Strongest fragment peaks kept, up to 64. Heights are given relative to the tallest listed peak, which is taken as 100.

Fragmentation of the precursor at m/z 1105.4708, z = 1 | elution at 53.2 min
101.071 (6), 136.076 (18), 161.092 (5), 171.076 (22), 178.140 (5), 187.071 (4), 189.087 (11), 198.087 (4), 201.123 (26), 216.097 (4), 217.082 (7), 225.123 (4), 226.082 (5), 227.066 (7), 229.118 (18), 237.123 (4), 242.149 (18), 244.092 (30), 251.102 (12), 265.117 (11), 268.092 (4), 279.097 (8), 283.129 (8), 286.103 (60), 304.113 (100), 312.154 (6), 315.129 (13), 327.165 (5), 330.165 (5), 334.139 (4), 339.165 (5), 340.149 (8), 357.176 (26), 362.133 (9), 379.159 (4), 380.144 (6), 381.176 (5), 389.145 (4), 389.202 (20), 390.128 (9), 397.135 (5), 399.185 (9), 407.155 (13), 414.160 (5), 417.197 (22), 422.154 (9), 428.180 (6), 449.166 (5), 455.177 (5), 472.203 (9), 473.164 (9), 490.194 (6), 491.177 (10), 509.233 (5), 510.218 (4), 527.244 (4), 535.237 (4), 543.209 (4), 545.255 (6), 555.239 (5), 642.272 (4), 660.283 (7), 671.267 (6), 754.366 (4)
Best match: STDLQDYTY (near certain, 99%)
Chemical formula: C48H68N10O20; Calculated monoisotopic mass: 1104.4611 Da; Cleavages seen: 6 of 8; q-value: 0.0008; Measured neutral mass: 1104.464 Da
Fragment annotation: 283.129 [y2]; 189.087 [b2]; 304.113 [b3]; 417.197 [b4]; 545.255 [b5]; 660.283 [b6]; 265.117 [y2-H2O]; 428.180 [y3-H2O]; 543.209 [y4-H2O]; 671.267 [y5-H2O]; 399.185 [b4-H2O]; 527.244 [b5-H2O]; 642.272 [b6-H2O]; 161.092 [a2]; 389.202 [a4]; 312.154 [TDL-H2O internal]; 330.165 [TDL internal]; 357.176 [DLQ internal]; 362.133 [DYT-H2O internal]; 380.144 [DYT internal]; 407.155 [QDY internal]; 472.203 [DLQD internal]; 101.071 [imm Q]; 136.076 [imm Y]

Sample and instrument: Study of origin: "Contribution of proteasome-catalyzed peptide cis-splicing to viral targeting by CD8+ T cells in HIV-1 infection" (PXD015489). Taxon: Homo sapiens. Sample conditions: strain: C8166; material: T cell line cells; treatment: uninfected; extract: HLA class I-bound peptides (W6/32 immunoprecipitation). Protease: none. The spectra were recorded on Orbitrap Fusion Lumos.